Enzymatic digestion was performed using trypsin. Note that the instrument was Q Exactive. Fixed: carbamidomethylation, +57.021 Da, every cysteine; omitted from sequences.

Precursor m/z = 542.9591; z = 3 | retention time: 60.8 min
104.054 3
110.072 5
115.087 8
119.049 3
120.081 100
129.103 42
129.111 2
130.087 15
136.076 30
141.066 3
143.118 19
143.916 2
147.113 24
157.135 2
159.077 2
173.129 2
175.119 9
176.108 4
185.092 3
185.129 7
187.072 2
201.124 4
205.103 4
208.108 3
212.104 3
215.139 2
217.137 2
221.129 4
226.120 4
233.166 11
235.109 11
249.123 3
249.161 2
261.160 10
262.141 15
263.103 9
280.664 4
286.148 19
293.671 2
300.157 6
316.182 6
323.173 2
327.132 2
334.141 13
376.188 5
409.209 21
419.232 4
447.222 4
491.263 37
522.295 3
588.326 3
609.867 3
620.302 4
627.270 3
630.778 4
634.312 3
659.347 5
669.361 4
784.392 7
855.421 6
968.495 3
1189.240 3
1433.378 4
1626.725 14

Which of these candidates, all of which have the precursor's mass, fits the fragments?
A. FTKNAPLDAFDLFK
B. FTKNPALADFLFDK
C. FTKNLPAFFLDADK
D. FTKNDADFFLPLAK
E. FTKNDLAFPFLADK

FTKNPALADFLFDK, candidate B. Per candidate, the matched b and y ions number 8 for A, 11 for B, 5 for C, 3 for D and 5 for E.

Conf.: 0.99
Fragment assignments: 120.081 (imm F), 129.103 (y1-H2O), 130.087 (y1-NH3), 147.113 (y1), 157.135 (internal AL-CO), 159.077 (internal AD-CO), 185.129 (internal AL), 187.072 (internal AD), 212.104 (internal NP), 221.129 (a2), 233.166 (internal FL-CO), 235.109 (internal DF-CO), 249.123 (b2), 261.160 (internal FL), 262.141 (y2), 263.103 (internal DF), 286.148 (b5-NH3++), 300.157 (internal LAD), 334.141 (internal ADF), 376.188 (internal DFL), 409.209 (y3), 447.222 (internal LADF), 491.263 (b4), 522.295 (y4), 659.347 (b6), 669.361 (y5), 784.392 (y6), 855.421 (y7), 968.495 (y8)